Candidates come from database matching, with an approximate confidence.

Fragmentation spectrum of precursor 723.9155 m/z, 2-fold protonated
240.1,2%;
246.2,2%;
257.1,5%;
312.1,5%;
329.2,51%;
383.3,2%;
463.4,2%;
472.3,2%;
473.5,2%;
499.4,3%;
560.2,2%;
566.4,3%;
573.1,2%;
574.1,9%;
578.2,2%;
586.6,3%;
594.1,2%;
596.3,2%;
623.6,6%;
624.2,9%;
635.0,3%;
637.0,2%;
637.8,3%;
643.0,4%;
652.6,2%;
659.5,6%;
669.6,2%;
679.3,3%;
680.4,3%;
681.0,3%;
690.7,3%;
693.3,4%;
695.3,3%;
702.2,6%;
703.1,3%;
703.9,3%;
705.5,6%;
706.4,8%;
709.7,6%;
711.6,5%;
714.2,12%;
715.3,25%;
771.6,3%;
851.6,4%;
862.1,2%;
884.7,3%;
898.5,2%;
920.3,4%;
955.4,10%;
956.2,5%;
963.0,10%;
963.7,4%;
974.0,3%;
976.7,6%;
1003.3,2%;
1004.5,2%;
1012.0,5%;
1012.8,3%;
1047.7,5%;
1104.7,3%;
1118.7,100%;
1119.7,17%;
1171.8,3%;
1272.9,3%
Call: RGDPVAPIAAVGPAR 50%; or RGDPVAPLAAVGPAR 50%
I/L variants: identical fragment masses.
Neutral mass: 1445.816 Da
Marked peaks, taking the likeliest candidate: {"y2": 246.2, "b3-NH3": 312.1, "b3": 329.2, "y4-NH3": 383.3, "y5": 499.4, "b6-H2O": 578.2, "b6": 596.3, "y7-NH3": 624.2, "precursor-H2O^2": 715.3, "y9": 851.6, "b11": 1047.7, "b12": 1104.7, "y12": 1118.7, "y12 M+1": 1119.7}

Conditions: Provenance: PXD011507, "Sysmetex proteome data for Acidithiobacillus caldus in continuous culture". Taxon: Acidithiobacillus caldus. Acetone-precipitated proteins dissolved in urea/thiourea, reduced with DTT, alkylated with iodoacetamide, digested with LysC then trypsin, desalted on STAGE tips; nano-LC with a 180 min gradient, Orbitrap MS/MS, positive mode, data-dependent acquisition. Experimental condition: strain: DSM 8584; genome: GCF_000175575.2; setting: axenic continuous culture, 38 °C; medium: Mackintosh basal salt medium with 5 mM potassium tetrathionate, pH 2.0. Enzyme: trypsin. Acquired on LTQ Orbitrap Elite with CID. The fragment scans are low resolution (about ±0.5 m/z).